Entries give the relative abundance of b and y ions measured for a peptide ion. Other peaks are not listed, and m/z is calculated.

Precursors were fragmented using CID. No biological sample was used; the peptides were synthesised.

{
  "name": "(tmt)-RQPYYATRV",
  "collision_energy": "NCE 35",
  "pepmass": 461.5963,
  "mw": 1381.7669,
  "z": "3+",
  "ms2": [[257.669, 600, "b2(2+)"], [386.271, 200, "b1"], [387.727, 400, "b4(2+)"], [446.272, 600, "y4"], [469.258, 200, "b5(2+)"], [504.777, 600, "b6(2+)"], [555.301, 400, "b7(2+)"], [609.336, 1000, "y5"], [869.452, 400, "y7"]]
}

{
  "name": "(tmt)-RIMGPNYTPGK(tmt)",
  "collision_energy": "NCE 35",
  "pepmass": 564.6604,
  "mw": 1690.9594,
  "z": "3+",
  "ms2": [[265.679, 141, "y3(2+)"], [315.702, 10, "b3(2+)"], [316.202, 40, "y4(2+)"], [344.212, 30, "b4(2+)"], [376.276, 141, "y1"], [386.271, 40, "b1"], [392.739, 40, "b5(2+)"], [433.297, 162, "y2"], [449.760, 151, "b6(2+)"], [499.355, 30, "b2"], [503.282, 10, "y7(2+)"], [530.350, 1000, "y3"], [531.793, 667, "y8(2+)"], [581.816, 606, "b8(2+)"], [597.313, 10, "y9(2+)"], [630.396, 51, "b3"], [631.398, 151, "y4"], [658.853, 20, "b10(2+)"], [687.417, 20, "b4"], [784.470, 10, "b5"], [794.461, 30, "y5"], [898.513, 51, "b6"], [1005.557, 10, "y7"], [1061.576, 30, "b7"], [1062.578, 20, "y8"], [1162.624, 51, "b8"]]
}

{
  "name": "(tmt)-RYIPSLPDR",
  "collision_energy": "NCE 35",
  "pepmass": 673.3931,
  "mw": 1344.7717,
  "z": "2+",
  "ms2": [[294.161, 70, "y5(2+)"], [386.271, 130, "b1"], [387.199, 80, "y3"], [423.755, 40, "b5(2+)"], [480.297, 60, "b6(2+)"], [500.283, 210, "y4"], [528.824, 30, "b7(2+)"], [549.335, 50, "b2"], [586.337, 560, "b8(2+)"], [587.315, 220, "y5"], [662.419, 90, "b3"], [684.367, 130, "y6"], [759.471, 20, "b4"], [797.452, 70, "y7"], [846.503, 40, "b5"], [959.588, 190, "b6"], [960.515, 360, "y8"], [1056.640, 10, "b7"], [1171.667, 1000, "b8"]]
}

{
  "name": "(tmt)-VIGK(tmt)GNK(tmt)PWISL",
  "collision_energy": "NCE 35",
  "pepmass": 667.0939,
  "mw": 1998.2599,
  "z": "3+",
  "ms2": [[329.239, 278, "b1"], [428.805, 111, "b4(2+)"], [442.323, 139, "b2"], [457.315, 28, "b5(2+)"], [499.344, 56, "b3"], [514.337, 194, "b6(2+)"], [518.297, 28, "y4"], [615.350, 361, "y5"], [692.966, 694, "b7(2+)"], [750.969, 56, "y9(2+)"], [779.479, 611, "y10(2+)"], [834.532, 111, "b9(2+)"], [836.022, 1000, "y11(2+)"], [856.602, 167, "b4"], [891.074, 56, "b10(2+)"], [913.624, 250, "b5"], [972.608, 28, "y6"], [1027.666, 56, "b6"], [1086.651, 28, "y7"], [1143.672, 56, "y8"]]
}

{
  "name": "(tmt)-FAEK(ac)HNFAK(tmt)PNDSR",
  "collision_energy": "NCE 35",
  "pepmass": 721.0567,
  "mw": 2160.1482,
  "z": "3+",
  "ms2": [[262.151, 180, "y2"], [377.178, 30, "y3"], [442.745, 10, "b5(2+)"], [448.276, 20, "b2"], [473.269, 40, "y6(2+)"], [491.221, 20, "y4"], [499.766, 60, "b6(2+)"], [573.301, 40, "b7(2+)"], [577.318, 80, "b3"], [582.322, 20, "y8(2+)"], [588.274, 80, "y5"], [608.819, 30, "b8(2+)"], [639.344, 40, "y9(2+)"], [707.873, 50, "y10(2+)"], [747.424, 50, "b4"], [787.448, 240, "b9(2+)"], [792.926, 80, "y11(2+)"], [835.975, 10, "b10(2+)"], [857.447, 20, "y12(2+)"], [884.483, 50, "b5"], [892.966, 100, "y13(2+)"], [945.531, 20, "y6"], [950.510, 1000, "b12(2+)"], [994.026, 110, "b13(2+)"], [998.526, 20, "b6"], [1016.569, 30, "y7"], [1145.594, 20, "b7"], [1163.637, 10, "y8"], [1216.631, 10, "b8"]]
}

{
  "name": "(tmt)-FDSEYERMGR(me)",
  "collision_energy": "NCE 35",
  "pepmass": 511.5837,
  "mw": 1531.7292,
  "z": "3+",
  "ms2": [[189.135, 190, "y1"], [246.156, 140, "y2"], [267.152, 240, "y4(2+)"], [331.674, 30, "y5(2+)"], [377.197, 170, "y3"], [413.205, 810, "y6(2+)"], [477.727, 60, "y7(2+)"], [492.266, 740, "b2"], [521.243, 1000, "y8(2+)"], [533.298, 30, "y4"], [578.777, 80, "b7(2+)"], [579.298, 190, "b3"], [644.297, 100, "b8(2+)"], [662.340, 60, "y5"], [672.808, 630, "b9(2+)"], [708.340, 330, "b4"], [825.404, 10, "y6"], [871.404, 60, "b5"], [1000.446, 50, "b6"]]
}

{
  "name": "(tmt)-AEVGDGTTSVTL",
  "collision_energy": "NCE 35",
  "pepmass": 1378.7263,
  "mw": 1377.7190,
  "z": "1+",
  "ms2": [[430.250, 110, "b2"], [529.318, 120, "b3"], [586.340, 60, "b4"], [701.367, 1000, "b5"], [758.388, 70, "b6"], [859.436, 150, "b7"], [949.484, 10, "y10"], [960.484, 160, "b8"], [1047.516, 320, "b9"], [1078.526, 10, "y11"], [1146.584, 540, "b10"], [1247.632, 370, "b11"]]
}

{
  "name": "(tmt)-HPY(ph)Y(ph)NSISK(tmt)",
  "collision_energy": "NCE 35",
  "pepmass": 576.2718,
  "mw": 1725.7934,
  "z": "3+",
  "ms2": [[288.700, 20, "y3(2+)"], [354.159, 30, "b3(2+)"], [367.229, 170, "b1"], [376.276, 350, "y1"], [463.308, 1000, "y2"], [464.282, 250, "b2"], [475.674, 80, "b4(2+)"], [510.752, 40, "y6(2+)"], [532.696, 340, "b5(2+)"], [632.754, 70, "b7(2+)"], [663.424, 80, "y4"], [676.270, 110, "b8(2+)"], [680.793, 100, "y8(2+)"], [707.312, 30, "b3"], [777.467, 80, "y5"], [950.341, 30, "b4"], [1064.384, 20, "b5"], [1151.416, 10, "b6"]]
}

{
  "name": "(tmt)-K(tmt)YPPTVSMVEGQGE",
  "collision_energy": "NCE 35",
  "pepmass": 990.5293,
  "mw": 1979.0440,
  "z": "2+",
  "ms2": [[519.205, 32, "y5"], [587.428, 215, "b1"], [616.376, 215, "b7(2+)"], [618.273, 43, "y6"], [681.896, 409, "b8(2+)"], [731.431, 559, "b9(2+)"], [749.313, 43, "y7"], [750.491, 505, "b2"], [795.952, 968, "b10(2+)"], [824.463, 194, "b11(2+)"], [836.345, 32, "y8"], [847.544, 21, "b3"], [888.492, 1000, "b12(2+)"], [917.003, 441, "b13(2+)"], [935.414, 43, "y9"], [944.597, 21, "b4"], [1045.645, 75, "b5"], [1133.514, 11, "y11"], [1144.713, 204, "b6"], [1230.567, 301, "y12"], [1231.745, 204, "b7"], [1362.786, 172, "b8"], [1393.630, 43, "y13"], [1461.854, 194, "b9"], [1590.897, 75, "b10"], [1647.918, 43, "b11"]]
}